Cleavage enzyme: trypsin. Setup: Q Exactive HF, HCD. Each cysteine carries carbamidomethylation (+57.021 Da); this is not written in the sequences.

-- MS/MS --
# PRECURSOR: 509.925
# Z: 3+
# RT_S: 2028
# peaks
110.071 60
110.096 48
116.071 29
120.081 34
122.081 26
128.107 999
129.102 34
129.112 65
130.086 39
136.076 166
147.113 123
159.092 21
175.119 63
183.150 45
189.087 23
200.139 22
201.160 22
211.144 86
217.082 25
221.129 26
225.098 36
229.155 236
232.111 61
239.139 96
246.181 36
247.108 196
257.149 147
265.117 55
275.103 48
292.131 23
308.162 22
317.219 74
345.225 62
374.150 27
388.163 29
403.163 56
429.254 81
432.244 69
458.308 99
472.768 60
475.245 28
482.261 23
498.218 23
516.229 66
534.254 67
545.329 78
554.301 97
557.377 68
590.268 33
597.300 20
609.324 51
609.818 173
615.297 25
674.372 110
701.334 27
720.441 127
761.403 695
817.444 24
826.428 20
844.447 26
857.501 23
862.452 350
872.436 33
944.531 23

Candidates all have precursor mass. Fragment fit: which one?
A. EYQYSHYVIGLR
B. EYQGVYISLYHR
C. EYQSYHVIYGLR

Choice A, EYQYSHYVIGLR. The counts of b and y ions that match are 10 for A, 3 for B and 6 for C.

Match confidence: 99%
Explained peaks:
mz,ion
110.071,imm(H)
129.112,imm(R)
136.076,imm(Y)
175.119,y_1
265.117,a_2
275.103,b_2-H2O
345.225,y_3
388.163,int. YSH
403.163,b_3-H2O
429.254,y_7^2
458.308,y_4
472.768,y_8^2
554.301,y_9^2
557.377,y_5
609.324,y_10-H2O^2
609.818,y_10-NH3^2
720.441,y_6
857.501,y_7
944.531,y_8